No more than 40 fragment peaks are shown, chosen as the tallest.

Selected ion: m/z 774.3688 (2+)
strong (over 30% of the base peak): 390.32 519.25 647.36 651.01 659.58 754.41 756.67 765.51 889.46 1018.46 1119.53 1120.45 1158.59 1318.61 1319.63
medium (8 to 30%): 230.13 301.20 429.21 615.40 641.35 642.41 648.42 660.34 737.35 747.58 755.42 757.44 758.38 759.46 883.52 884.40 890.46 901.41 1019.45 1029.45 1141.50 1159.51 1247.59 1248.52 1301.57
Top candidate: TQAQTEIEQESQR [confident, 99%]
Calculated monoisotopic mass: 1546.7223 Da
Precursor error: +0.5 ppm
Matched intensity: 80%
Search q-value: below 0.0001
Neutral mass: 1546.723 Da
Residues whose order the peaks leave open: T1-Q2, I7-E8, S11-R13
Peak labels: 230.13 [b2] | 301.20 [b3] | 390.32 [y3] | 429.21 [b4] | 519.25 [y4] | 615.40 [y10-H2O^2] | 641.35 [b6-H2O] | 647.36 [y5] | 648.42 [y5 13C] | 754.41 [b7-H2O] | 758.38 [y6-H2O] | 759.46 [y6-H2O 13C] | 765.51 [p-H2O^2] | 884.40 [b8-NH3] | 889.46 [y7] | 890.46 [y7 13C] | 901.41 [b8] | 1018.46 [y8] | 1019.45 [y8 13C] | 1029.45 [b9] | 1119.53 [y9] | 1120.45 [y9 13C] | 1141.50 [b10-NH3] | 1158.59 [b10] | 1159.51 [b10 13C] | 1247.59 [y10] | 1248.52 [y10 13C] | 1301.57 [y11-NH3] | 1318.61 [y11] | 1319.63 [y11 13C]

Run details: Organisms in this study: Bathymodiolus thermophilus and Bathymodiolus azoricus. Sample conditions: material: gill tissue. The digesting enzyme was trypsin. Fragment masses are of low resolution, good to about 0.5 m/z.